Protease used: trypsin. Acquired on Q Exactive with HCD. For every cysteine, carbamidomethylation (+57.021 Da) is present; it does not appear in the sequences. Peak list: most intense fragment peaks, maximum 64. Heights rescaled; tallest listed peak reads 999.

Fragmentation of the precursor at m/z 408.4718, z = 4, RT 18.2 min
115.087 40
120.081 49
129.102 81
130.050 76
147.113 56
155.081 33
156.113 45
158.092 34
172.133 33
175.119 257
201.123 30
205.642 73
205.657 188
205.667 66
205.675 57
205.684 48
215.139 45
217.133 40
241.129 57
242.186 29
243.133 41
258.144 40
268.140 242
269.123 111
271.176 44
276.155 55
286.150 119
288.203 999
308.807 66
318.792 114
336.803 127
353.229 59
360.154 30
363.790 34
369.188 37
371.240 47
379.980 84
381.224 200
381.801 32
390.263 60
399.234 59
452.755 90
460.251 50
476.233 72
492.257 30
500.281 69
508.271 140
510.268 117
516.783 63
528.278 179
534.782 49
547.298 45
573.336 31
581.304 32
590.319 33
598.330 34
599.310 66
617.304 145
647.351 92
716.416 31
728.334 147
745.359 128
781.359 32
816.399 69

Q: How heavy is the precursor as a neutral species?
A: Using (m/z − 1.00728) × 4, the mass is 1629.858 Da.

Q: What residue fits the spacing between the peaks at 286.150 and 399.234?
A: The observed gap, 113.084, agrees with the residue mass of leucine or isoleucine (L/I), 113.084.

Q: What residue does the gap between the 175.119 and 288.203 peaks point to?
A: The gap amounts to 113.084; the matching residue is leucine or isoleucine (L/I) at residue mass 113.084.

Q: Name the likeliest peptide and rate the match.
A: ERLEAQTRPFDIR
Confidence in the match: 0.99
Alternatives: none

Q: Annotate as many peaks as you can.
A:
ion	m/z
immonium F	120.081
y1-NH3	158.092
y1	175.119
int. LE-CO	215.139
int. LE	243.133
b2-H2O	268.140
b2-NH3	269.123
y2-NH3	271.176
b2	286.150
y2	288.203
int. PFD	360.154
a3	371.240
b3-H2O	381.224
b3	399.234
y7²⁺	452.755
a4	500.281
y8-NH3²⁺	508.271
b4-H2O	510.268
y8²⁺	516.783
b4	528.278
b5-H2O	581.304
b5	599.310
y5	647.351